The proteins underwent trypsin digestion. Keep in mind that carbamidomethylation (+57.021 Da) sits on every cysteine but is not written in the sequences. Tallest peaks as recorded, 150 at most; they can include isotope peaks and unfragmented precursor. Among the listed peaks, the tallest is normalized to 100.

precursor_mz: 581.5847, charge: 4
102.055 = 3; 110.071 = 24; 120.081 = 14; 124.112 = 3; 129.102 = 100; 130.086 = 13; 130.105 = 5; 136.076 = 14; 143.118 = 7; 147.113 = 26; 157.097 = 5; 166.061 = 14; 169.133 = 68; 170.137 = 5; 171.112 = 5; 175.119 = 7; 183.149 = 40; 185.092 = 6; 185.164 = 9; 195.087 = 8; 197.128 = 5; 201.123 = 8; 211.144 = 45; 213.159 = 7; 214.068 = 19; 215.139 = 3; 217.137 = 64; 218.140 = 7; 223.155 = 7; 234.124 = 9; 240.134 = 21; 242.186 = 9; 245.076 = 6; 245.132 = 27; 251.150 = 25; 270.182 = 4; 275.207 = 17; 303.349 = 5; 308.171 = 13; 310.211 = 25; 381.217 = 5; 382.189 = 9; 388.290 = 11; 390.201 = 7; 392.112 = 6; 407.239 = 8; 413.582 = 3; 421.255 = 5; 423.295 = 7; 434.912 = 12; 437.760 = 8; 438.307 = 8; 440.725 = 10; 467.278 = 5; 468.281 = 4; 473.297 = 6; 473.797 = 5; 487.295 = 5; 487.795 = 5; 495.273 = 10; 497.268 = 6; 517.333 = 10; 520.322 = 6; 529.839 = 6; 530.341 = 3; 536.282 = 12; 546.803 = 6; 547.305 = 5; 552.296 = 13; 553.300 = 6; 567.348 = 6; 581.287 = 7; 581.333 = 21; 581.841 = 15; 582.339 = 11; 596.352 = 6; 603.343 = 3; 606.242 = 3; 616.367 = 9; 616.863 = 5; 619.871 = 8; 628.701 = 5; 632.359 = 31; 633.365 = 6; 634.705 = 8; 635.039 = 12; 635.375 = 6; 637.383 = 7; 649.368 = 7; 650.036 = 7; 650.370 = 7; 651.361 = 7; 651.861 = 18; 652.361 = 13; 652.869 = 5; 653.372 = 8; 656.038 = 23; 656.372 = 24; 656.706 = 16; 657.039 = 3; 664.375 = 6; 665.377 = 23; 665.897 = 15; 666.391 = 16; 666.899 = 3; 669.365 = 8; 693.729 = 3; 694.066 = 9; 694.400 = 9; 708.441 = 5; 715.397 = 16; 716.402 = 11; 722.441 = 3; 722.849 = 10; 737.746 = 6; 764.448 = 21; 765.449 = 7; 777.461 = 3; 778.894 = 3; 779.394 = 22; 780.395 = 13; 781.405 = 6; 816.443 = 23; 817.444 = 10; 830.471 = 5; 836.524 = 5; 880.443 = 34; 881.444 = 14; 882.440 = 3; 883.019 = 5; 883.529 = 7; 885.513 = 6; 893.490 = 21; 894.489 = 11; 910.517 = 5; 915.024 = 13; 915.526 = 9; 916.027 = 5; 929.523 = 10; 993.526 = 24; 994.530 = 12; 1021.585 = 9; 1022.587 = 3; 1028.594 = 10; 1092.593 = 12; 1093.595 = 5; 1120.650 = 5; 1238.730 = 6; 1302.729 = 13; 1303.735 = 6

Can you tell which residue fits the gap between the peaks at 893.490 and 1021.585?
A difference of 128.095 is observed; it matches lysine (K), residue mass 128.095.

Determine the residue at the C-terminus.
Lysine [K].

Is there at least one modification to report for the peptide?
Yes: oxidation on M15.

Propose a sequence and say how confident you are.
LMIHGLVEKPIVLTM[Oxidation]DELKK
Est. probability: 0.99

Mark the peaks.
102.055: immonium E
110.071: immonium H
129.102: y1-H2O
130.086: y1-NH3
130.105: y1-H2O M+1
143.118: internal GL-CO
147.113: y1
171.112: internal GL
183.149: internal PI-CO
185.164: internal LV-CO
195.087: internal HG
197.128: internal LT-H2O
211.144: internal PI
213.159: internal LV
215.139: internal LT
217.137: a2
218.140: a2 M+1
223.155: internal IH-CO
242.186: internal LK
245.076: internal DE
245.132: b2
251.150: internal IH
270.182: internal GLV
275.207: y2
308.171: y5-NH3(2+)
310.211: internal PIV
382.189: internal MIH
388.290: y3
390.201: y6(2+)
392.112: internal M[Oxidation]DE
407.239: internal HGLV
421.255: internal IHGL
423.295: internal PIVL
434.912: y11(3+)
438.307: internal KPIV
440.725: y7(2+)
467.278: a4
468.281: internal EKPI
495.273: b4
497.268: y8(2+)
517.333: y4
546.803: y9(2+)
547.305: y9(2+) M+1
552.296: b5
553.300: b5 M+1
603.343: y10(2+)
616.367: b11(2+)
632.359: y5
633.365: y5 M+1
637.383: a6
656.038: y17(3+)
656.372: y17(3+) M+1
656.706: y17(3+) M+2
657.039: y17(3+) M+3
665.377: b6
665.897: b12(2+)
693.729: y18(3+)
715.397: y6-CH4SO
716.402: y6-CH4SO M+1
722.441: b13(2+)
764.448: b7
765.449: b7 M+1
779.394: y6
780.395: y6 M+1
781.405: y6 M+2
816.443: y7-CH4SO
817.444: y7-CH4SO M+1
880.443: y7
881.444: y7 M+1
882.440: y7 M+2
883.019: y16-CH4SO(2+)
893.490: b8
894.489: b8 M+1
915.024: y16(2+)
915.526: y16(2+) M+1
916.027: y16(2+) M+2
929.523: y8-CH4SO
993.526: y8
994.530: y8 M+1
1021.585: b9
1022.587: b9 M+1
1028.594: y9-CH4SO
1092.593: y9
1093.595: y9 M+1
1238.730: y11-CH4SO
1302.729: y11
1303.735: y11 M+1

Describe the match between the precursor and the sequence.
With a calculated m/z of 581.5837, the error comes to +1.8 ppm.

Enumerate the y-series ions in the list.
y1, y2, y3, y4, y5, y6, y7, y8, y9, y10, y11, y16, y17 and y18.

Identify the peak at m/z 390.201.
m/z 390.201 represents y6(2+), namely the last 6 residues (MDELKK), charge 2+.